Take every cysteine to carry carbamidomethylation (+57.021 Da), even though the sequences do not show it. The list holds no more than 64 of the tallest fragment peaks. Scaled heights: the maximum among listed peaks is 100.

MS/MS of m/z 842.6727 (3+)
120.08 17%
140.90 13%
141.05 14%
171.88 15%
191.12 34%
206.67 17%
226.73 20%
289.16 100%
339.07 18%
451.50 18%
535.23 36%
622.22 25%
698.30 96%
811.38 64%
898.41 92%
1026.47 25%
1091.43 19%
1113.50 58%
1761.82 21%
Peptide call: AFEM[Oxidation]DTTEDNNESQSLYMDNR
Estimated confidence: 0.90
Lower-ranked matches: nothing close
Mods: oxidation on M4
Molecular formula: C101H152N28O44S2
Precursor mass error: +0.2 ppm
Protein: Nuclear pore complex protein Nup98-Nup96 (LOC113508908, A0A7E5X573)
Position in protein: 1054-1074
Organism: Trichoplusia ni
Residues the ladder does not order: A1-E12, M18-D19, N20-R21
Peak identities:
120.08 17% imm(F)
140.90 13% unknown
141.05 14% unknown
171.88 15% unknown
191.12 34% a2
206.67 17% unknown
226.73 20% unknown
289.16 100% y2
339.07 18% unknown
451.50 18% unknown
535.23 36% y4
622.22 25% unknown
698.30 96% y5
811.38 64% y6
898.41 92% y7
1026.47 25% y8
1091.43 19% unknown
1113.50 58% y9
1761.82 21% unknown

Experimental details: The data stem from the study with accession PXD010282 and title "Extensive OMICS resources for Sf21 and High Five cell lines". The study's record names Spodoptera frugiperda and Trichoplusia ni. Sample details: strain: High Five; material: cells; extract: tryptic peptides, high pH reversed-phase prefractionated; method: MaxQuant Andromeda peak list, HCD FTMS. Proteolysis: trypsin. The peak lists were processed by MaxQuant, which moves fragments of known charge to their 1+ m/z.